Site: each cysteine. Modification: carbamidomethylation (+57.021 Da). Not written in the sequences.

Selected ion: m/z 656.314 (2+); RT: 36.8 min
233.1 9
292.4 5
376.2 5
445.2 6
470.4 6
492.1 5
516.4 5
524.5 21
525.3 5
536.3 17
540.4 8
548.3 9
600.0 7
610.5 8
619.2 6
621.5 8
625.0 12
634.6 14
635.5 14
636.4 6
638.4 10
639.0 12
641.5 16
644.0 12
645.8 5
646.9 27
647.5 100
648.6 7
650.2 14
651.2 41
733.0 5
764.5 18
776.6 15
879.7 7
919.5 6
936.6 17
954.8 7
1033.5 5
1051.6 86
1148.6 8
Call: LFDGDIDNQFK
Certainty: 99%
Modifications: none
Formula: C59H86N14O20
Calculated monoisotopic mass: 1310.6143 Da
Intensity explained: 58%
Bonds covered: 6 of 10
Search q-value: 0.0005
Order taken from the database: G4-D5, N8-K11
Matched peaks:
233.1 9 a2
292.4 5 none
376.2 5 b3
445.2 6 none
470.4 6 none
492.1 5 none
516.4 5 none
524.5 21 none
525.3 5 none
536.3 17 y4
540.4 8 none
548.3 9 b5
600.0 7 y10++
610.5 8 none
619.2 6 none
621.5 8 none
625.0 12 none
634.6 14 none
635.5 14 none
636.4 6 none
638.4 10 none
639.0 12 none
641.5 16 none
644.0 12 none
645.8 5 none
646.9 27 none
647.5 100 precursor-H2O++
648.6 7 none
650.2 14 none
651.2 41 y5
733.0 5 none
764.5 18 y6
776.6 15 b7
879.7 7 none
919.5 6 y8-NH3
936.6 17 y8
954.8 7 none
1033.5 5 y9-H2O
1051.6 86 y9
1148.6 8 b10-NH3

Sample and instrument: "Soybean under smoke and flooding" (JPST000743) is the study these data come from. The study asks how plant-derived smoke affects early growth of soybean and its tolerance to flooding. Soybean seedlings were treated with 2000 ppm plant-derived smoke or left untreated, with or without flooding stress, and roots including hypocotyl were analysed by gel-free/label-free proteomics and metabolomics. Cleaved with trypsin. Acquisition was done on LTQ Orbitrap. Fragment tolerance: 0.5 m/z.